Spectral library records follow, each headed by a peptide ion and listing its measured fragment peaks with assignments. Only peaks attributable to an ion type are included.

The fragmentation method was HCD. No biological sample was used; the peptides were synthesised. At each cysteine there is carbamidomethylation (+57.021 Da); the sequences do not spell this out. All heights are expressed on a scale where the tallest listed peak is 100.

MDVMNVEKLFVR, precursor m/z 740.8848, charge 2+
104.053 6 imm(M)
120.081 9 imm(F)
175.119 27 y1
186.124 7 int. NV-CO
187.108 7 int. DV-CO
203.121 8 int. VM-CO
214.119 5 int. NV
215.102 6 int. DV
219.080 18 a2
231.115 5 int. VM
240.134 6 int. EK-H2O
246.091 16 int. MN
247.075 100 b2
257.161 3 y2-NH3
258.145 3 int. EK
261.159 3 int. LF
274.187 7 y2
318.147 6 a3
328.132 3 b3-H2O
345.159 11 int. VMN
346.143 50 b3
404.226 3 y3-NH3
421.255 18 y3
445.778 3 y7^2+
460.184 5 int. DVMN
502.798 7 y8^2+
534.340 20 y4
568.319 9 y9^2+
574.200 3 b5-NH3
591.222 4 b5
617.854 4 y10^2+
645.408 3 y5-NH3
662.435 31 y5
773.468 3 y6-H2O
774.457 5 y6-NH3
791.477 53 y6
890.546 31 y7
987.562 20 y8-NH3
1004.589 58 y8
1118.602 12 y9-NH3
1135.630 40 y9
1217.664 3 y10-NH3
1234.694 8 y10
1332.700 3 y11-NH3
1349.734 5 y11
Assignment confidence: 99%

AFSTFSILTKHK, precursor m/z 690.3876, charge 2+
110.071 12 imm(H)
120.081 100 imm(F)
129.102 39 y1-H2O
130.086 9 y1-NH3
147.113 16 y1
171.077 8 int. ST-H2O
173.128 5 int. SI-CO
189.087 6 int. ST
191.118 89 a2
201.123 7 int. SI
207.112 8 int. FS-CO
215.139 6 int. LT
217.098 6 int. FS-H2O
219.113 47 b2
221.128 9 int. TF-CO
230.150 17 int. TK
235.107 11 int. FS
249.124 5 int. TF
266.161 27 y2-H2O
284.172 39 y2
288.134 16 b3-H2O
306.145 9 b3
314.209 5 int. SIL
318.144 17 int. FST-H2O
336.156 5 int. FST
389.181 10 b4-H2O
412.267 12 y3
415.255 5 int. SILT
423.188 5 int. STFS
513.314 20 y4
626.400 23 y5
739.486 10 y6
826.515 26 y7
973.581 15 y8
1074.628 8 y9
1161.656 12 y10
Assignment confidence: 99%

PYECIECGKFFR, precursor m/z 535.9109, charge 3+
120.081 5 imm(F)
133.043 34 imm(C(cam))
136.076 63 imm(Y)
175.119 34 y1
186.124 11 int. GK
233.128 95 a2
243.133 7 int. IE
246.127 47 int. CI-CO
261.123 26 b2
262.084 8 int. EC-CO
265.118 33 int. YE-CO
272.070 25 int. EC-H2O
274.122 14 int. CI
290.080 36 int. EC
293.113 25 int. YE
305.160 5 y2-NH3
322.187 22 y2
346.154 7 int. CGK
385.153 10 int. ECI-H2O
390.166 19 b3
403.165 13 int. ECI
407.705 16 y6^2+
453.143 27 int. YEC
463.220 14 y7-H2O^2+
469.255 52 y3
472.227 6 y7^2+
493.220 4 int. CGKF
522.202 5 a4
528.770 8 y8^2+
550.196 24 b4
597.349 15 y4
599.776 4 y9-H2O^2+
600.274 6 y9-NH3^2+
608.784 20 y9^2+
637.347 6 y5-NH3
654.372 58 y5
664.298 14 y10-H2O^2+
673.304 10 y10^2+
754.833 6 y11^2+
797.375 9 y6-NH3
814.402 80 y6
925.434 15 y7-H2O
943.445 100 y7
1056.528 39 y8
1216.558 27 y9
Assignment confidence: 99%